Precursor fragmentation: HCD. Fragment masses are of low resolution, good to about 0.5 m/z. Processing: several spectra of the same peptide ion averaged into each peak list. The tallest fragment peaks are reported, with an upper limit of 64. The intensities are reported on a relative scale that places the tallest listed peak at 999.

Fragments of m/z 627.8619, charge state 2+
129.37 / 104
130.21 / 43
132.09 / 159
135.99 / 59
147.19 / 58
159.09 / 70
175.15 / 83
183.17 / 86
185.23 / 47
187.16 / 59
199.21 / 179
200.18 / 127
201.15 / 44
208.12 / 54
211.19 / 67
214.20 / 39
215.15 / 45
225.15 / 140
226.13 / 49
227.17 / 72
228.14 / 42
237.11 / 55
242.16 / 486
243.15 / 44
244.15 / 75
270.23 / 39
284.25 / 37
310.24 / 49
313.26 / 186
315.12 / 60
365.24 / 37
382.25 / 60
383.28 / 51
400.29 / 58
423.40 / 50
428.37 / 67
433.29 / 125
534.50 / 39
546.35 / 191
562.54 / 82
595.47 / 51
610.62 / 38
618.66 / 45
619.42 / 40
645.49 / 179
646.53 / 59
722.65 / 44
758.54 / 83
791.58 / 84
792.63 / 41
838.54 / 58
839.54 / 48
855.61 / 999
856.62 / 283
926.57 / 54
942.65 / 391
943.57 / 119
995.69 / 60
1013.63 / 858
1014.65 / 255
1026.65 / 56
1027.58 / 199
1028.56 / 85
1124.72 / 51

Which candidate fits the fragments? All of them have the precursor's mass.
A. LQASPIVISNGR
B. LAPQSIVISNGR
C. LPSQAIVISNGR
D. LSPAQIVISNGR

A

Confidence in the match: 0.99
Peak assignments: y1 = 175.15, y4 = 433.29, y5 = 546.35, y6 = 645.49, y7 = 758.54, y8 = 855.61, y8²⁺ = 428.37, y9 = 942.65, y10 = 1013.63, b2 = 242.16, b3 = 313.26, b4 = 400.29, y2-NH3 = 215.15, y8-NH3 = 838.54, y11-NH3 = 1124.72, y11-H2O²⁺ = 562.54, b2-NH3 = 225.15, b4-H2O = 382.25, y6 isotope = 646.53, y8 isotope = 856.62, y9 isotope = 943.57, y10 isotope = 1014.65